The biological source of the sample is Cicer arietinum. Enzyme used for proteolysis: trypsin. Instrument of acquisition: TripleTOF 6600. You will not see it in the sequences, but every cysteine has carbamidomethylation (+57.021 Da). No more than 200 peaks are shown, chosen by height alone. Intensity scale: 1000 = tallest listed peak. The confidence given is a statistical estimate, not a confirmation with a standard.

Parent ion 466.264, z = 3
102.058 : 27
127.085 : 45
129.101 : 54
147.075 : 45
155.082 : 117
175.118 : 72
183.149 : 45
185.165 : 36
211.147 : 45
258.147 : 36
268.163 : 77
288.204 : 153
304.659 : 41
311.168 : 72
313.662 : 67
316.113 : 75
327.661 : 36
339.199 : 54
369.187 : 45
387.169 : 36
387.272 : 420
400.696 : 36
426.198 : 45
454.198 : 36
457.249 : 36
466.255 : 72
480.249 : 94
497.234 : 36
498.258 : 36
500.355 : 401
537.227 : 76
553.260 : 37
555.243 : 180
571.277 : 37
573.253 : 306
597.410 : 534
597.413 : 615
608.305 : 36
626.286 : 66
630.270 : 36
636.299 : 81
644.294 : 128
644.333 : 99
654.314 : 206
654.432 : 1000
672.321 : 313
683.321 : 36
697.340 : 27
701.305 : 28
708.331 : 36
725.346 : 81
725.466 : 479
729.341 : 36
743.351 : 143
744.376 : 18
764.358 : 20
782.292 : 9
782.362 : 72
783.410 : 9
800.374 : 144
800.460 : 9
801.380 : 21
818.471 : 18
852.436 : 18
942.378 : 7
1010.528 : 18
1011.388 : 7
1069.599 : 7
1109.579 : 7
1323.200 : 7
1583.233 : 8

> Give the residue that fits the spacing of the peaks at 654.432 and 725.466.
The gap equals 71.034 and corresponds to alanine (A), which has a residue mass of 71.037.

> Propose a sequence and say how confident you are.
EKADEVAGPLVIR [almost certain, 99%]

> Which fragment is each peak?
* 127.085 = internal GP-CO
* 155.082 = internal GP
* 175.118 = y1
* 183.149 = internal PL-CO
* 211.147 = internal PL
* 258.147 = b2
* 288.204 = y2
* 311.168 = b3-H2O
* 316.113 = internal ADE
* 327.661 = b6-H2O 2+
* 387.272 = y3
* 400.696 = b8 2+
* 426.198 = b4-H2O
* 500.355 = y4
* 555.243 = b5-H2O
* 573.253 = b5
* 597.410 = y5
* 654.314 = b6-H2O
* 654.432 = y6
* 672.321 = b6
* 725.346 = b7-H2O
* 725.466 = y7
* 743.351 = b7
* 782.362 = b8-H2O
* 800.374 = b8
* 801.380 = b8 M+1
* 1010.528 = b10
* 1109.579 = b11

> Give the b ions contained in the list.
b2, b5, b6, b7, b8, b10 and b11.

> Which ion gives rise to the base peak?
The ion y6 gives the peak at m/z 654.432; it corresponds to the last 6 residues (GPLVIR), charge 1+.

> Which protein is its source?
Protein DJ-1 homolog B (LOC101502185, A0A1S2XJ89), residues 220 to 232.